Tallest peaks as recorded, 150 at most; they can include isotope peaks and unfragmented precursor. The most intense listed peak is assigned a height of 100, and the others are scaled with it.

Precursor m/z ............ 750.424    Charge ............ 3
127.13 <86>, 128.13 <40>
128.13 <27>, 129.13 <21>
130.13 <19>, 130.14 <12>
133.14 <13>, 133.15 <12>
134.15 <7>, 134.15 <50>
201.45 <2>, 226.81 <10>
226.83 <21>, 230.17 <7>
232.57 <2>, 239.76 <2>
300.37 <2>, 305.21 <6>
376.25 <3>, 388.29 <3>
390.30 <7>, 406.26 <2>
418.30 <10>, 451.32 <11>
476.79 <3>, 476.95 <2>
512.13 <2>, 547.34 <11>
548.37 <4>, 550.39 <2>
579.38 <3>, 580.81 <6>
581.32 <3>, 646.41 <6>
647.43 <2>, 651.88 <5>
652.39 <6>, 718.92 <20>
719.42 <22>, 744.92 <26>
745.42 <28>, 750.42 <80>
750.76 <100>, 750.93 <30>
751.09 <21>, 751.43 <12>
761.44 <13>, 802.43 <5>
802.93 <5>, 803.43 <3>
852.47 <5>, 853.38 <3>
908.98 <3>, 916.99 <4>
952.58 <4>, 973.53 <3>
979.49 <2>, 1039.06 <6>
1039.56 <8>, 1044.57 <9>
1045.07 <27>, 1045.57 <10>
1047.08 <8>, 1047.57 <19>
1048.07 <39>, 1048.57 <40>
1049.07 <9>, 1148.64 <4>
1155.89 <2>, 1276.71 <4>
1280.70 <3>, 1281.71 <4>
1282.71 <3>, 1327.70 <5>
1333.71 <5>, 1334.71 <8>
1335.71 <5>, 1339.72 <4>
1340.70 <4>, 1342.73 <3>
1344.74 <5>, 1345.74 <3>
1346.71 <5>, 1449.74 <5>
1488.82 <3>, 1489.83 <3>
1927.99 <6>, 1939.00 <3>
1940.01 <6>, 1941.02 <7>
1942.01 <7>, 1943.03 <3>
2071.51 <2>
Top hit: [TMTpro]-IEVN[Deamidated]GEGRHPLYQK[TMTpro]
Probability: 99%
Mods: a TMTpro tag on the N-terminus, deamidation on N4 and a TMTpro tag on K14 | Bond coverage: 9 of 13 | Neutral mass: 2248.250 Da | Stretches of unproven order: G5-E6, G7-R8, P10-Y12
Assigned peaks:
- 451.32: y1
- 579.38: y2
- 952.58: y5
- 476.79: y5^2
- 651.88: y8^2
- 1488.82: y10
- 744.92: y10^2
- 802.43: y11^2
- 418.30: b1
- 547.34: b2
- 646.41: b3
- 761.44: b4
- 580.81: b8^2
- 745.42: b11-H2O^2
- 390.30: a1
- 750.42: precursor^3
- 305.21: intact tag
- 127.13: reporter ion
- 128.13: reporter ion
- 128.13: reporter ion
- 129.13: reporter ion
- 130.13: reporter ion
- 130.14: reporter ion
- 133.14: reporter ion
- 133.15: reporter ion
- 134.15: reporter ion
- 134.15: reporter ion
- 581.32: b8^2+i
- 652.39: y8^2+i
- 750.76: precursor^3+i
- 751.09: precursor^3+2i
- 751.43: precursor^3+3i
- 802.93: y11^2+i
- 803.43: y11^2+2i
- 1489.83: y10+i

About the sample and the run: Proteins were digested with trypsin. Spectrometer: Orbitrap Fusion Lumos.